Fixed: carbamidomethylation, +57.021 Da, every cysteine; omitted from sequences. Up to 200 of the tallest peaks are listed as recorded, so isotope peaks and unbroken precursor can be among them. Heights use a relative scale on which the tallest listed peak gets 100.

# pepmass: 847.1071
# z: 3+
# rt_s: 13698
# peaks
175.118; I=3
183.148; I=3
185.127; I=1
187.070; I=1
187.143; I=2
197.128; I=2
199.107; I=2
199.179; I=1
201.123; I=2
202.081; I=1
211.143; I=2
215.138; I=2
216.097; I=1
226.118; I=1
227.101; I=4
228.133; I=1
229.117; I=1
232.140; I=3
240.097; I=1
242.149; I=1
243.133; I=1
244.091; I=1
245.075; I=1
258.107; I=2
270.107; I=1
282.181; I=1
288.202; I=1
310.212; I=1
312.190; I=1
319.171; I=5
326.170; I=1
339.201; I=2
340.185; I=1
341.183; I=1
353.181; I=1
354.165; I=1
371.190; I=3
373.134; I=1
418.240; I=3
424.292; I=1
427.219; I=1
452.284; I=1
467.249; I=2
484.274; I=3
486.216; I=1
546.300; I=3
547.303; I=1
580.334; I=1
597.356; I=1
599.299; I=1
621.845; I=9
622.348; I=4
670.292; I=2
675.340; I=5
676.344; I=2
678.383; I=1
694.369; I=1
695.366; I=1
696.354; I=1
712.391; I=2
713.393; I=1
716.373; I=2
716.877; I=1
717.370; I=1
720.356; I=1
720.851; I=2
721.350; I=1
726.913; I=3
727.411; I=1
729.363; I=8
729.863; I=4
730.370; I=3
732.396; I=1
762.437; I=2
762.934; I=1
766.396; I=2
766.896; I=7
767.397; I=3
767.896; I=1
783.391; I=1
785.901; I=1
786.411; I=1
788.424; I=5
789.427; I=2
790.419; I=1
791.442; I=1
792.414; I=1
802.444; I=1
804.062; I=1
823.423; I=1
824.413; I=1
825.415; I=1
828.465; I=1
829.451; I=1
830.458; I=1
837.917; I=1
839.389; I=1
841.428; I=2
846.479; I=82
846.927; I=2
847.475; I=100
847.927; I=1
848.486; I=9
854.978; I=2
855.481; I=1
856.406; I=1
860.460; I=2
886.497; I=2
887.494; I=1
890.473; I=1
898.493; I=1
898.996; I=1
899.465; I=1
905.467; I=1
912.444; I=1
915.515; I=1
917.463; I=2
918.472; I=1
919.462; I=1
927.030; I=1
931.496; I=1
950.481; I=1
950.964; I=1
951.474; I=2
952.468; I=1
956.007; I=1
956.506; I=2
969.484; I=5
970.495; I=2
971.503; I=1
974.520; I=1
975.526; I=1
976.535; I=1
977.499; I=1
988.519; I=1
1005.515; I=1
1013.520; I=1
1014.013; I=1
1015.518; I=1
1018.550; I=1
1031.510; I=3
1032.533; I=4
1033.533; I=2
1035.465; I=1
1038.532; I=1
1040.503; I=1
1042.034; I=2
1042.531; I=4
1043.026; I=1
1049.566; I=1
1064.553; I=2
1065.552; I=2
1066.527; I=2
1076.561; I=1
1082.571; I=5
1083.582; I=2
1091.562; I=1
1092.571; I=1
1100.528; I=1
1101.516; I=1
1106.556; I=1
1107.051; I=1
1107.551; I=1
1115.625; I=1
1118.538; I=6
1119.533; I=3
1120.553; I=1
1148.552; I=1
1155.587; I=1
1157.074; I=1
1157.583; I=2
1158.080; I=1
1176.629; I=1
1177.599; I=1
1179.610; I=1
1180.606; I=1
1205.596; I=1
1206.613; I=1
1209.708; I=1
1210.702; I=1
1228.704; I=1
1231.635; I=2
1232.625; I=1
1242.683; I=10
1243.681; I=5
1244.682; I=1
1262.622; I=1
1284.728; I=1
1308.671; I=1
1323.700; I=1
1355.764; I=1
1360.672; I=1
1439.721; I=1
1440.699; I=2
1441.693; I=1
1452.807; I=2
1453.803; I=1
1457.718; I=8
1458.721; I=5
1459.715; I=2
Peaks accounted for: y1 (175.12), y2 (232.14), y3 (319.17), y4 (418.24), y5 (546.30), y6 (675.34), y7 (788.42), y8 (917.46), y9 (1031.51), y10 (1118.54), y11 (1231.64), y12 (1360.67), y13 (1457.72), y13²⁺ (729.36), y14²⁺ (785.90), b2 (258.11), b3 (371.19), b4 (484.27), b5 (597.36), b6 (712.39), b7 (841.43), b8 (969.48), b9 (1082.57), b10 (1179.61), b11 (1308.67), y8-H2O (899.47), y10-H2O (1100.53), y10-NH3 (1101.52), y13-H2O (1439.72), y13-NH3 (1440.70), y13-H2O²⁺ (720.36), y13-NH3²⁺ (720.85), b2-H2O (240.10), b3-H2O (353.18), b3-NH3 (354.17), b4-NH3 (467.25), b5-NH3 (580.33), b6-H2O (694.37), b7-H2O (823.42), b7-NH3 (824.41), b8-H2O (951.47), b9-H2O (1064.55), b9-NH3 (1065.55), LP-CO internal (183.15), PE-CO internal (199.11), LS internal (201.12), SN internal (202.08), LP internal (211.14), EL-CO internal (215.14), NE-CO internal (216.10), PE internal (227.10), QV internal (228.13), LD internal (229.12), QL internal (242.15), EL internal (243.13), NE internal (244.09), DE internal (245.08), QLP internal (339.20), LPE internal (340.19), DEQ internal (373.13), PELS internal (427.22), LDEQ internal (486.22), y5+i (547.30), y6+i (676.34), b6+i (713.39), y13-NH3²⁺+i (721.35), y13²⁺+i (729.86), y13²⁺+2i (730.37), y7+i (789.43), y8+i (918.47), b8+i (970.50), b8+2i (971.50), b9+i (1083.58), y10+i (1119.53), y13-NH3+i (1441.69), y13+i (1458.72), y13+2i (1459.72)
First choice: QELLLDEQLPELSNELEQVSGR (prob. 90%)
Mods: none | Chemical formula: C108H179N29O41 | Mass error: +7.1 ppm | Intensity explained: 31% | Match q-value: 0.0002 | Observed mass: 2538.299 Da | Order taken from the database: Q1-E2

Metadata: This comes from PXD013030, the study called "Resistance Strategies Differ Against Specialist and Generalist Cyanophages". The sample: organism: Synechococcus; treatment: cyanophage infection. The digestion used trypsin. Instrument: Q Exactive (fragmentation by HCD).